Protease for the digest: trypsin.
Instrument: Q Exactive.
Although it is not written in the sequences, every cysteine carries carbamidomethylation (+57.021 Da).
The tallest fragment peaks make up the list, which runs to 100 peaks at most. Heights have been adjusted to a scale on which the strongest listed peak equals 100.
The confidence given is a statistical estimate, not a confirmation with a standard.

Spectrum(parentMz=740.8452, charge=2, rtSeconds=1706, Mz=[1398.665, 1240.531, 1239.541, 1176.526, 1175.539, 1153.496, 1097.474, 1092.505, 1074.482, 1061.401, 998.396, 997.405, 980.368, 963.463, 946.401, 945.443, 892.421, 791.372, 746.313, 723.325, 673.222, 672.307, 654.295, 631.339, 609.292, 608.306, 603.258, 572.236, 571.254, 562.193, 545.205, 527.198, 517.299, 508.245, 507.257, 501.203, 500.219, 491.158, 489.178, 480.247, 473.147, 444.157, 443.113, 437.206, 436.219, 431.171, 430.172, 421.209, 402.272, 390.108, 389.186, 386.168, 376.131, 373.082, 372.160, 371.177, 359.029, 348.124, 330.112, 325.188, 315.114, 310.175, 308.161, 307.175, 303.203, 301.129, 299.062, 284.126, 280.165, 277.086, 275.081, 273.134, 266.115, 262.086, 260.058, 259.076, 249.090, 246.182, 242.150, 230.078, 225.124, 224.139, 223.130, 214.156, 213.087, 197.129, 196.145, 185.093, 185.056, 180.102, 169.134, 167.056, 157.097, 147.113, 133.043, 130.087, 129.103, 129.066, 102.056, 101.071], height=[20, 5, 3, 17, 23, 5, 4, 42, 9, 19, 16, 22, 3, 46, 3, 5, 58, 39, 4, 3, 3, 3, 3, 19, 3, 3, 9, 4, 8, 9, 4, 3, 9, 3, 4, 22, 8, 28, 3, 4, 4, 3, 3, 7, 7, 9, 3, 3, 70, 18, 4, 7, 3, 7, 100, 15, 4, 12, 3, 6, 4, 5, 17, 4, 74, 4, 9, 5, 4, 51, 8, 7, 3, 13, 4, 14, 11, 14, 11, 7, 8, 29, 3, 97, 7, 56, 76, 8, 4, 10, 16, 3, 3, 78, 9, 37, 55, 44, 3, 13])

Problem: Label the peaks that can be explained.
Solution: 147.11 -> y1 +K, 246.18 -> y2 +V, 303.20 -> y3 +G, 402.27 -> y4 +V, 517.30 -> y5 +D, 631.34 -> y6 +N, 791.37 -> y7 +C, 892.42 -> y8 +T, 963.46 -> y9 +A, 1092.51 -> y10 +E, 1239.54 -> y11 +M[Oxidation], 242.15 -> b2 +QI, 389.19 -> b3 +M[Oxidation], 129.10 -> y1-H2O, 130.09 -> y1-NH3, 945.44 -> y9-H2O, 1074.48 -> y10-H2O, 1175.54 -> y11-CH4SO, 224.14 -> b2-H2O, 225.12 -> b2-NH3, 325.19 -> b3-CH4SO, 371.18 -> b3-H2O, 372.16 -> b3-NH3, 500.22 -> b4-H2O, 501.20 -> b4-NH3, 571.25 -> b5-H2O, 572.24 -> b5-NH3, 672.31 -> b6-H2O, 1061.40 -> b9-H2O, 101.07 -> a1, 214.16 -> a2, 157.10 -> internal-VG, 230.08 -> internal-ND, 249.09 -> internal-M[Oxidation]E-CO, 259.08 -> internal-M[Oxidation]E-H2O, 262.09 -> internal-TC, 275.08 -> internal-CN, 277.09 -> internal-M[Oxidation]E, 330.11 -> internal-M[Oxidation]EA-H2O, 348.12 -> internal-M[Oxidation]EA, 376.13 -> internal-TCN, 386.17 -> internal-NDVG, 390.11 -> internal-CND, 489.18 -> internal-CNDV, 491.16 -> internal-TCND, 102.06 -> imm. E, 133.04 -> imm. C(cam)

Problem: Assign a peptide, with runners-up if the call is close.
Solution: QIM[Oxidation]EATCNDVGVK (0.99)

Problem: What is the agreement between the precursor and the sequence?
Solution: The calculated m/z comes out at 740.8422, for an error of +4.1 ppm.

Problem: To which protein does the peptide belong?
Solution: DUF3798 domain-containing protein (HMPREF9195_00036, A0AA87NW78, Treponema medium), residues 200 to 212.

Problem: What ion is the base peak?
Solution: Ion: b3-NH3. m/z: 372.160. Corresponds to the first 3 residues (QIM), charge 1+ after loss of ammonia.

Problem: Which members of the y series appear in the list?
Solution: y1, y2, y3, y4, y5, y6, y7, y8, y9, y10 and y11.